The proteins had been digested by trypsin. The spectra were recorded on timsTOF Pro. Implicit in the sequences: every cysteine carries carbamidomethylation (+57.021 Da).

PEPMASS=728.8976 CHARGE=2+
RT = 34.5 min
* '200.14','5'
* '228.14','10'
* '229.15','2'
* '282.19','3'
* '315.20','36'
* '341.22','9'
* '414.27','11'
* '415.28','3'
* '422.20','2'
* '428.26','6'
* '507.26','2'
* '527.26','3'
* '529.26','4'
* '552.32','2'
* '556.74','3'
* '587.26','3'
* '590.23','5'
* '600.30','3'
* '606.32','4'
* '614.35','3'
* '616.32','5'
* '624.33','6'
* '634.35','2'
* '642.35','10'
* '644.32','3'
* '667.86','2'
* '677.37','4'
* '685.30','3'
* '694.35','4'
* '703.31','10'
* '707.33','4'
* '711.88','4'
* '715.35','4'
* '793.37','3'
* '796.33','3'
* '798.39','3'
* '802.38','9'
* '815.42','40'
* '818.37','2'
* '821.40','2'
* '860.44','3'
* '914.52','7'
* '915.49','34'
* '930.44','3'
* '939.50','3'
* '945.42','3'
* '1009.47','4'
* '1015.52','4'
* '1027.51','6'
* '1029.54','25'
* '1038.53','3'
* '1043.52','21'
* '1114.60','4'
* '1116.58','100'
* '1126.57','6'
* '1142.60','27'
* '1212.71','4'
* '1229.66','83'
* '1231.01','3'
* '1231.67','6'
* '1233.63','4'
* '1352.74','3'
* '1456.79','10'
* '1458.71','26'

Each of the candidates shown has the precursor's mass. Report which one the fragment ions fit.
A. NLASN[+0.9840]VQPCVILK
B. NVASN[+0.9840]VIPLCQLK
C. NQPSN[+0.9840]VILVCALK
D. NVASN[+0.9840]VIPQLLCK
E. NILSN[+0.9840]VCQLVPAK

Option E, NILSN[+0.9840]VCQLVPAK. How many b and y ions does each candidate match? 3 for A, 0 for B, 1 for C, 0 for D and 14 for E.

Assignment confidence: 95%
Interpreted peaks: 315.20 y3 +PAK, 414.27 y4 +V, 914.52 y8, 1029.54 y9 +N[+0.9840], 1116.58 y10 +S, 1229.66 y11 +L, 228.14 b2 +NI, 341.22 b3 +L, 428.26 b4 +S, 642.35 b6 +N[+0.9840]V, 802.38 b7 +C, 930.44 b8 +Q, 1043.52 b9 +L, 1142.60 b10 +V, 606.32 y11-H2O++, 624.33 b6-H2O, 200.14 a2, 614.35 a6, 1114.60 a10, 1456.79 prec